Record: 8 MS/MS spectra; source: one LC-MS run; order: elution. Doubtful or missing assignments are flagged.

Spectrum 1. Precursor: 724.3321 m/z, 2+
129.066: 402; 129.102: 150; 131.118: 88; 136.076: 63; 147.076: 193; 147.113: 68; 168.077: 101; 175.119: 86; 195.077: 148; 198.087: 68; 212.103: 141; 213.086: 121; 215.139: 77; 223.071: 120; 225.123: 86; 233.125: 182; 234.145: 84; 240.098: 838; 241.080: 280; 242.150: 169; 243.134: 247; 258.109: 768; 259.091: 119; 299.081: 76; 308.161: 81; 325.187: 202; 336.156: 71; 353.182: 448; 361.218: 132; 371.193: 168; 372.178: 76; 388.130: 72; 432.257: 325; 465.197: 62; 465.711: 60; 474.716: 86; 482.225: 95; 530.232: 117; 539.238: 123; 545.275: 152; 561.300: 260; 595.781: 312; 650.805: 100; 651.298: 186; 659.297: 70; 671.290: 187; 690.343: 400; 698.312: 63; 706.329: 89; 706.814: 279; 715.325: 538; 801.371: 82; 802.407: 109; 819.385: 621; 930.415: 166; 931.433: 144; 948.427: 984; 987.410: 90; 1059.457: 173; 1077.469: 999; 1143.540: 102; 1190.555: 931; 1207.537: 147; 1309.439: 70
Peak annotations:
175.119 → y1
215.139 → internal LE-28
225.123 → internal LE-18
240.098 → b2-18
241.080 → b2-17
242.150 → internal QL
243.134 → internal LE
258.109 → b2
259.091 → internal EE
353.182 → b3-18
361.218 → y2
371.193 → b3
372.178 → internal LEE
432.257 → y3
465.711 → y7-18^2+
474.716 → y7^2+
482.225 → b4-18
530.232 → y8-18^2+
539.238 → y8^2+
561.300 → y4
595.781 → y9^2+
650.805 → y10-18^2+
651.298 → y10-17^2+
690.343 → y5
715.325 → prec-18^2+
801.371 → y6-18
819.385 → y6
930.415 → y7-18
948.427 → y7
1059.457 → y8-18
1077.469 → y8
1190.555 → y9
Best candidate: EQLEEEEEAK(cm)R
Match probability: 0.70
Next best: none

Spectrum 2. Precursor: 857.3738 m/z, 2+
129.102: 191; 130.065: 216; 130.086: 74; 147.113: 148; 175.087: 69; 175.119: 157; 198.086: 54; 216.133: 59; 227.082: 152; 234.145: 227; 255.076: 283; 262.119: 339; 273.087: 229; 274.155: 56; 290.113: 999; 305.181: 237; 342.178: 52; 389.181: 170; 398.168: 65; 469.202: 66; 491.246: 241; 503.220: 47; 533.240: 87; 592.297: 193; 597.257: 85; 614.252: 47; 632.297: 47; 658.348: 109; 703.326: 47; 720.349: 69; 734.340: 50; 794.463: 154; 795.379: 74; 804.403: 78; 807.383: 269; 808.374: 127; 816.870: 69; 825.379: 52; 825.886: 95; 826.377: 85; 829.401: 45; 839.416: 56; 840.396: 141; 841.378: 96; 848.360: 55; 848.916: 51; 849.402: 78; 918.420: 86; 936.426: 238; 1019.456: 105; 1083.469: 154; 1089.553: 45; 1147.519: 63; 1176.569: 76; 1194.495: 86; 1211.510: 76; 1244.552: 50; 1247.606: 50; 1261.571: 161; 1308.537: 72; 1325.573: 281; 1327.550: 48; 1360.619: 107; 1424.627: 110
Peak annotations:
129.102 → y1-18
130.086 → y1-17
147.113 → y1
216.133 → y2-18
234.145 → y2
262.119 → a2
290.113 → b2
305.181 → y3
342.178 → internal VNQ
389.181 → b3
491.246 → y5
503.220 → b4
592.297 → y6
597.257 → y11-18^2+
614.252 → b5-17
703.326 → y7-17
720.349 → y7
807.383 → y8
848.360 → prec-18^2+
918.420 → y9-18
936.426 → y9
1019.456 → y10-64
1083.469 → y10
1147.519 → y11-64
1194.495 → y11-17
1211.510 → y11
1261.571 → y12-64
1308.537 → y12-17
1325.573 → y12
1424.627 → y13
Best candidate: SW(ox)VNQM(ox)ESQTGEASK
Match probability: 0.75
Next best: none

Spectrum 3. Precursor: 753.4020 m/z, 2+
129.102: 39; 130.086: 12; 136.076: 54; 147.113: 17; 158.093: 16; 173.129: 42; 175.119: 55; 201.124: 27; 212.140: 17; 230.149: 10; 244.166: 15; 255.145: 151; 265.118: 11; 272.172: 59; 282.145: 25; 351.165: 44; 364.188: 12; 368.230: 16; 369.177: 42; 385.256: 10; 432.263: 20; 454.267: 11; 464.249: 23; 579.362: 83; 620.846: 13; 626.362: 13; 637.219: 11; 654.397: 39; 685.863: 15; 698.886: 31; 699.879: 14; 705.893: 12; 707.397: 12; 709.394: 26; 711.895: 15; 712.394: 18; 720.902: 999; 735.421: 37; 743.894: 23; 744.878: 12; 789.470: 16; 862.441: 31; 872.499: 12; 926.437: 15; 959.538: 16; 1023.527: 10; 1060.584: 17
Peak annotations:
136.076 → imm(Y)
158.093 → y1-17
173.129 → a2
175.119 → y1
201.124 → b2
255.145 → y2-17
272.172 → y2
364.188 → b3
385.256 → y3
579.362 → y5
720.902 → prec-64^2+
743.894 → prec-18^2+
789.470 → y7-17
862.441 → b8-64
926.437 → b8
Best candidate: SLYTSM(ox)ARPPLPR isolated at M+1
Match probability: 0.99
Next best: none
PTMs: oxidation on M6; Stretches of unproven order: S1-L2, T4-R8

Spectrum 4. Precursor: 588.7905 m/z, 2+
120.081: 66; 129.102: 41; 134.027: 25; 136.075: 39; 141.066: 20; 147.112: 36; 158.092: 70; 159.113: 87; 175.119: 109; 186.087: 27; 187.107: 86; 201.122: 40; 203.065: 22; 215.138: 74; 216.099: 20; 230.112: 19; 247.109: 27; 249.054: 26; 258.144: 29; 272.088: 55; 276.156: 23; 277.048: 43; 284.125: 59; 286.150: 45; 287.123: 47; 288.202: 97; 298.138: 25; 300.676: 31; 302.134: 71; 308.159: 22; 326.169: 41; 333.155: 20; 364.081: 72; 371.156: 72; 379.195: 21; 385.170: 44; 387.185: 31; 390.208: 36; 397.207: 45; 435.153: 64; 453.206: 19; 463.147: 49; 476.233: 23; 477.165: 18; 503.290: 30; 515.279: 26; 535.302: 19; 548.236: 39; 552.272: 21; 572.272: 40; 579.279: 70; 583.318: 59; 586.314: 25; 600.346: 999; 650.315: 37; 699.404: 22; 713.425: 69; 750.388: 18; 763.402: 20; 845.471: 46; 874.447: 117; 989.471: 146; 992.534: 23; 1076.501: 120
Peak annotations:
158.092 → y1-17
159.113 → a2
175.119 → y1
187.107 → b2
201.122 → internal LS
203.065 → internal SD
216.099 → internal SQ
249.054 → internal DC[+58.0055]-28
277.048 → internal DC[+58.0055]
284.125 → b3-18
286.150 → y2-17
300.676 → y5^2+
302.134 → b3
364.081 → internal SDC[+58.0055]
390.208 → y3
435.153 → a4
463.147 → b4
477.165 → internal SDC[+58.0055]I
503.290 → y4
579.279 → prec-18^2+
583.318 → y5-17
600.346 → y5
713.425 → y6
874.447 → y7
989.471 → y8
1076.501 → y9
Best candidate: VSDC[+58.0055]IPLSQR isolated at M+1
Match probability: 0.90
Next best: none

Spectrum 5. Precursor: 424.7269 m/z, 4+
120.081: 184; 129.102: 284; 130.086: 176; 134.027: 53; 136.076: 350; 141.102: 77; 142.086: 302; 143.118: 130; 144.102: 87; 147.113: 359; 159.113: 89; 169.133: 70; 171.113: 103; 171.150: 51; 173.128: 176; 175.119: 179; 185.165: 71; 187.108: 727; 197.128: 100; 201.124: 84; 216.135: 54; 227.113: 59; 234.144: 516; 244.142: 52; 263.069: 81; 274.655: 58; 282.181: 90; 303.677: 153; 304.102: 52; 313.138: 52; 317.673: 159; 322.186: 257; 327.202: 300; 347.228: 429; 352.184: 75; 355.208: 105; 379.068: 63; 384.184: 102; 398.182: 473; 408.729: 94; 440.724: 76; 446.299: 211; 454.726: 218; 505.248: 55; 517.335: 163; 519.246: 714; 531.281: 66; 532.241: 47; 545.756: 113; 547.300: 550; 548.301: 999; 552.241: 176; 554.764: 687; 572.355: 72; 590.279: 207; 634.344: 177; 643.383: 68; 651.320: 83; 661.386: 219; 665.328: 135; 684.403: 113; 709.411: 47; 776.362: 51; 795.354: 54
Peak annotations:
129.102 → y1-18
130.086 → y1-17
147.113 → y1
216.135 → y2-18
227.113 → b2-17
234.144 → y2
244.142 → b2
317.673 → b6^2+
347.228 → y3
398.182 → b7^2+
446.299 → y4
454.726 → b8^2+
517.335 → y5
519.246 → b9^2+
545.756 → b10-18^2+
554.764 → b10^2+
590.279 → b11^2+
634.344 → b6
795.354 → b7
Best candidate: SRPVGHC[+58.0055]LEAAAVLSK
Match probability: 0.90
Next best: none

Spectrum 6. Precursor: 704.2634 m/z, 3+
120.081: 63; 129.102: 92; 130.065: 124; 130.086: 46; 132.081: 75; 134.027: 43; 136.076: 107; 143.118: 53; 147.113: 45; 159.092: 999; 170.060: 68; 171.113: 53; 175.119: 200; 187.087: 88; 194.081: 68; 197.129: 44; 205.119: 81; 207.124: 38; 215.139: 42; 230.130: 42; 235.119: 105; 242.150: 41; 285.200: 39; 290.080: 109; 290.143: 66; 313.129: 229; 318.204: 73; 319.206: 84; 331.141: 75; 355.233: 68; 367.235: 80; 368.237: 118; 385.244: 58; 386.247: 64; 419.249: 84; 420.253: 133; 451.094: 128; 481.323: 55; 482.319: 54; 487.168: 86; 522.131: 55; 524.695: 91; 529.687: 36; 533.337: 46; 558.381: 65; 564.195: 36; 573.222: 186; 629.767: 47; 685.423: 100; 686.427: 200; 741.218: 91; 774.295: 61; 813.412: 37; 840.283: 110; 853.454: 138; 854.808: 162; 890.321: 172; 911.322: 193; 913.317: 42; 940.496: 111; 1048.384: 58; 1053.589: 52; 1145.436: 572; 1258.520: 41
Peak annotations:
143.118 → internal AV-28
159.092 → imm(W)
171.113 → internal AV
175.119 → y1
207.124 → internal PH-28
235.119 → internal PH
242.150 → internal QL
290.080 → internal C[+58.0055]Q
290.143 → y2
313.129 → b3-18
331.141 → b3
451.094 → internal C[+58.0055]C[+58.0055]Q
522.131 → internal AC[+58.0055]C[+58.0055]Q
524.695 → y8^2+
573.222 → y9^2+
629.767 → y10^2+
741.218 → y5
774.295 → y12^2+
840.283 → y6
854.808 → y13^2+
890.321 → y14^2+
911.322 → y7
1048.384 → y8
1145.436 → y9
1258.520 → y10
Best candidate: GSWAC[+58.0055]C[+58.0055]QLPHAVC[+58.0055]C[+58.0055]EDR isolated at M+1
Match probability: 0.90
Next best: none

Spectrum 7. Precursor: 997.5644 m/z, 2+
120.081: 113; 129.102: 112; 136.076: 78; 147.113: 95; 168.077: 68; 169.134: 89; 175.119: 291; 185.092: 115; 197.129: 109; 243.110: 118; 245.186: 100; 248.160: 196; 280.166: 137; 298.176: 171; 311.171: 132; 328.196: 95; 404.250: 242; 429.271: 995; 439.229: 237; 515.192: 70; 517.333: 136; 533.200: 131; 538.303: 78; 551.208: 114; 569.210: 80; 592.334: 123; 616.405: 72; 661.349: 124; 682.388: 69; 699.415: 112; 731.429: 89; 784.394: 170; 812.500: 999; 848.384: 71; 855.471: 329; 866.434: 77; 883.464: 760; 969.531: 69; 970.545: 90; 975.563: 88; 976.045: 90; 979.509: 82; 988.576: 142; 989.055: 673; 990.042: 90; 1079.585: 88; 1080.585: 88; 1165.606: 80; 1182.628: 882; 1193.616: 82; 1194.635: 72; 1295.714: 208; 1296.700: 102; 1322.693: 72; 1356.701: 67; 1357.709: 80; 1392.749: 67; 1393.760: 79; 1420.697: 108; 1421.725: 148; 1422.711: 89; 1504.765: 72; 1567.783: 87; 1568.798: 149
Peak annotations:
120.081 → imm(F)
175.119 → y1
280.166 → internal PIS-18
298.176 → internal PIS
682.388 → y6-17
699.415 → y6
812.500 → y7
989.055 → prec-17^2+
1165.606 → b12-17
1182.628 → b12
1295.714 → b13
Best candidate: RVAPAPAGVFTDIPISNIR
Match probability: 0.60
Next best: none

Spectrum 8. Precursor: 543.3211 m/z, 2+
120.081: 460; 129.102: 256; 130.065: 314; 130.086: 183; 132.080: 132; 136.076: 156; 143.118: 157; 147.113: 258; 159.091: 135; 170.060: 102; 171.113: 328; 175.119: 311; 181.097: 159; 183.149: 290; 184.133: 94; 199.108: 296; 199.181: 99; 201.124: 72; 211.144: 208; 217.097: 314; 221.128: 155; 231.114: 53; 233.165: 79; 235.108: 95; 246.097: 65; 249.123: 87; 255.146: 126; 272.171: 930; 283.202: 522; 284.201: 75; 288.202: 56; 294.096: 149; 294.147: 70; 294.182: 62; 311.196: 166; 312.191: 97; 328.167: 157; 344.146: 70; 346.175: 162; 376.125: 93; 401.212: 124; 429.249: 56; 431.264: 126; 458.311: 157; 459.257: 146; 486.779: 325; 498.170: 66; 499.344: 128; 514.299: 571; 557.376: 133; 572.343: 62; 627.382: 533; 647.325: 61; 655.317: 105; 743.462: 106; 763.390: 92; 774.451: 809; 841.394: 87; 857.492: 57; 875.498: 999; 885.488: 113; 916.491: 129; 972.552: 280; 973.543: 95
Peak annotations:
120.081 → imm(F)
171.113 → internal PT-28
175.119 → y1
181.097 → internal PT-18
183.149 → a2
199.108 → internal PT
211.144 → b2
221.128 → internal TF-28
231.114 → internal TF-18
249.123 → internal TF
255.146 → y2-17
272.171 → y2
294.182 → b3-18
312.191 → b3
328.167 → internal PTF-18
346.175 → internal PTF
401.212 → y3
429.249 → y7-18^2+
431.264 → a4
459.257 → b4
486.779 → y8^2+
514.299 → y4
572.343 → b5
627.382 → y5
774.451 → y6
857.492 → y7-18
875.498 → y7
972.552 → y8
Best candidate: LPTFILEPR
Match probability: 0.99
Next best: none
PTMs: none; Cleavage: one end was not made by the enzyme; Stretches of unproven order: none

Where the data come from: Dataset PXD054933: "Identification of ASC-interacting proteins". Derived from Mus musculus. Immunoprecipitation-mass spectrometry with an anti-ASC antibody was used to find proteins that interact with ASC during NLRP3 inflammasome stimulation. Wild-type and Asc knockout mouse bone marrow-derived macrophages were stimulated with LPS and ATP. The knockout IP serves as the background control. Sample conditions: material: bone marrow-derived macrophages; genotype: wild type; treatment: LPS plus ATP; dose: LPS 500 ng/mL, ATP 5 mM; extract: anti-ASC immunoprecipitation. The digestion used trypsin. Which instrument and fragmentation? Q Exactive HF and HCD.